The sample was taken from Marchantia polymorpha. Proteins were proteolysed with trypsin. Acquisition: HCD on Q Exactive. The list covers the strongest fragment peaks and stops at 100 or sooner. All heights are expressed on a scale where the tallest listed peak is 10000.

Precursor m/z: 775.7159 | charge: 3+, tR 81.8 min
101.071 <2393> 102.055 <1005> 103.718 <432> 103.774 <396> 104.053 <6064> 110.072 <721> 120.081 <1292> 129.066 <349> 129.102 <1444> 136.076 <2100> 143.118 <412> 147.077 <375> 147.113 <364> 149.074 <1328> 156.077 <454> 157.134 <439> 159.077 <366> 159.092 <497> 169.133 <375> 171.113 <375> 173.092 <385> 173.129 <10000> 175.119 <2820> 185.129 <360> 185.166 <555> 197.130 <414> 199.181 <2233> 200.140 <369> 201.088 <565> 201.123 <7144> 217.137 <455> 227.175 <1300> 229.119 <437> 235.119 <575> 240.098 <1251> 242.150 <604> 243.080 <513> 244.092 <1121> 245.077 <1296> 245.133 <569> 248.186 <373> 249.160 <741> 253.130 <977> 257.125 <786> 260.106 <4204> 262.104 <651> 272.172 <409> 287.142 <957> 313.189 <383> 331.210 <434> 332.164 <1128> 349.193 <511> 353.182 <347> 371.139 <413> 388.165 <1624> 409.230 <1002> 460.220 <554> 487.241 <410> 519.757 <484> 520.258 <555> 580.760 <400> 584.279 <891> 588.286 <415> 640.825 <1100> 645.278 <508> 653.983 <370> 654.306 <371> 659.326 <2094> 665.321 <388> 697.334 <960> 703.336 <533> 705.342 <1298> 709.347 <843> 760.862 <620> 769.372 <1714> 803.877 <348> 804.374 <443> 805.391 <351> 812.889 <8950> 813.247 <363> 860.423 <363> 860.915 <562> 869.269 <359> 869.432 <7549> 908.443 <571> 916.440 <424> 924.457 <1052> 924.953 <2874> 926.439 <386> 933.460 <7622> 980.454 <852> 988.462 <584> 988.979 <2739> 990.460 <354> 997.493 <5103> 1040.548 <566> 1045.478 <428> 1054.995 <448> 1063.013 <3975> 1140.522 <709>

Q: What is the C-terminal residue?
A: Arginine (R).

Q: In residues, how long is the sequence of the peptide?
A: It contains 19 residues.

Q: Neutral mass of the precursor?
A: A neutral mass of 2324.126 Da follows from (m/z − 1.00728) × 3.

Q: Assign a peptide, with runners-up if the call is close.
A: SLMQQLSQELEQEESRPHR
Confidence: very strong, 99%

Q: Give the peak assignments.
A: a2 173.13; y13(2+) 812.89; y15(2+) 933.46; y14(2+) 869.43; b2 201.12; Imm-M 104.05; y16(2+) 997.49; int(MQ) 260.11; y17(2+) 1063.01; y15-NH3(2+) 924.95; y1 175.12; y16-NH3(2+) 988.98; Imm-Q 101.07; y12(2+) 769.37; int(MQQ) 388.17; y11(2+) 705.34; b3 332.16; y10(2+) 640.83; y15-H2O(2+) 924.46; Imm-E 102.06; y3 409.23; y9(2+) 584.28; int(QQ) 257.13; Imm-H 110.07; y12-NH3(2+) 760.86; int(QL) 242.15; int(PH) 235.12; int(LM) 245.13; y14-NH3(2+) 860.92; y8(2+) isotope 520.26; b4 460.22; y8(2+) 519.76; int(LM-CO) 217.14; y13-NH3(2+) 804.37; b5 588.29; y14-H2O(2+) 860.42; y13-H2O(2+) 803.88

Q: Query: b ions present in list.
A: b2, b3, b4 and b5.

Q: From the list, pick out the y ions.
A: y1, y3, y8, y9, y10, y11, y12, y13, y14, y15, y16 and y17.

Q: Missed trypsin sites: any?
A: No missed sites.

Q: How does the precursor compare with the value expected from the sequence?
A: Error in ppm: +3.4 (calculated m/z 775.7132).